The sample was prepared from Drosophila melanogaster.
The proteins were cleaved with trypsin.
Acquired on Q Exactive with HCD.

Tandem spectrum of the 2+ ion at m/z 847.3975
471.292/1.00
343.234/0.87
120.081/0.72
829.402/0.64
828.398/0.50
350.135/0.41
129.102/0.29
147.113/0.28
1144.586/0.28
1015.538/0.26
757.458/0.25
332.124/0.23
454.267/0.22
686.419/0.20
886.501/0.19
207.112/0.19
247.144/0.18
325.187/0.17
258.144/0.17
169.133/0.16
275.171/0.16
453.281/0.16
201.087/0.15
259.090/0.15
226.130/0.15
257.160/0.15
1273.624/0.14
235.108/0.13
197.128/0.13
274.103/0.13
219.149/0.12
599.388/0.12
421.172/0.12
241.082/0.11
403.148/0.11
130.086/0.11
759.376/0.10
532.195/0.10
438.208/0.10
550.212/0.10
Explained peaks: 120.081: imm. F; 129.102: y1-H2O; 130.086: y1-NH3; 147.113: y1; 169.133: int. PV-CO; 197.128: int. PV; 201.087: int. AE; 207.112: a2; 235.108: b2; 241.082: int. EE-H2O; 257.160: y2-H2O; 258.144: y2-NH3; 259.090: int. EE; 274.103: int. SDA; 275.171: y2; 325.187: int. PVQ; 332.124: b3-H2O; 350.135: b3; 403.148: int. SDAE; 421.172: b4; 453.281: y4-H2O; 454.267: y4-NH3; 471.292: y4; 550.212: b5; 599.388: y5; 686.419: y6; 757.458: y7; 886.501: y8; 1015.538: y9; 1144.586: y10; 1273.624: y11
ID: FSDAEEEEASKPVQK (0.99)
Mods: none; Calculated monoisotopic mass: 1692.7843 Da; Intensity explained: 72%; Backbone bonds with an ion: 12 of 14; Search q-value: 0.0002; From protein: Probable RNA-binding protein CG14230 (CG14230, Q9VWD4); Protein positions: 230-244; Residues whose order the peaks leave open: F1-S2, P12-V13